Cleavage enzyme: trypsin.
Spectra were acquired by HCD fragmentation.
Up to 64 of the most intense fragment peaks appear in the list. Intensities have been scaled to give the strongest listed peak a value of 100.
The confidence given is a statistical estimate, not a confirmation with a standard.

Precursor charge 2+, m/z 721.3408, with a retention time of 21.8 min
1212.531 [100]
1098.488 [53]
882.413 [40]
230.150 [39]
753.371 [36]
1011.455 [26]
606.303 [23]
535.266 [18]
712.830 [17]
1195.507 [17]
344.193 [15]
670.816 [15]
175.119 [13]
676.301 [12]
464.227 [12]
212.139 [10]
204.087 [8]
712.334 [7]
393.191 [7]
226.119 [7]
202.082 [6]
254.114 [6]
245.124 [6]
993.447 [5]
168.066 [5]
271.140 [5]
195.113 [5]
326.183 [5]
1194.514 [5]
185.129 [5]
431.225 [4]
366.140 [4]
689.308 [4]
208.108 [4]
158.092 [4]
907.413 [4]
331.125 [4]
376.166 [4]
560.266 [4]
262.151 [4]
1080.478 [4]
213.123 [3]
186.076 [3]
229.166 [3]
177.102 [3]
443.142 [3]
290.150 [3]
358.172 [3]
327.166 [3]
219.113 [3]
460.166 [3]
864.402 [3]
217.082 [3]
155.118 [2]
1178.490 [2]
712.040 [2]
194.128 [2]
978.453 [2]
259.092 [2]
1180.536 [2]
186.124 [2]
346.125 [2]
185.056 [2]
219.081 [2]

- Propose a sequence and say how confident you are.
  - TKNSEEFAAAMSR, probability 0.99

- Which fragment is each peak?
  175.119 y1
262.151 y2
393.191 y3
464.227 y4
535.266 y5
606.303 y6
753.371 y7
882.413 y8
1011.455 y9
1098.488 y10
1212.531 y11
670.816 y12^2
230.150 b2
344.193 b3
431.225 b4
560.266 b5
689.308 b6
907.413 b8
978.453 b9
1180.536 b11
158.092 y1-17
245.124 y2-17
376.166 y3-17
864.402 y8-18
993.447 y9-18
1080.478 y10-18
1194.514 y11-18
1195.507 y11-17
212.139 b2-18
213.123 b2-17
326.183 b3-18
327.166 b3-17
712.334 parent-18^2
712.830 parent-17^2
202.082 internal NS
217.082 internal SE
219.081 internal MS
219.113 internal FA
259.092 internal EE
290.150 internal FAA
331.125 internal NSE
346.125 internal SEE
460.166 internal NSEE

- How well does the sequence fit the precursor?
  Error in ppm: +0.2 (calculated m/z 721.3406).

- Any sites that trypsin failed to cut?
  1 altogether: after K2.

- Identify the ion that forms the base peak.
  m/z 1212.531 is labelled y11, which refers to the last 11 residues (NSEEFAAAMSR), charge 1+.

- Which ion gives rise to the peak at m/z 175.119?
  The signal at m/z 175.119 is annotated y1: the last residue (R), charge 1+.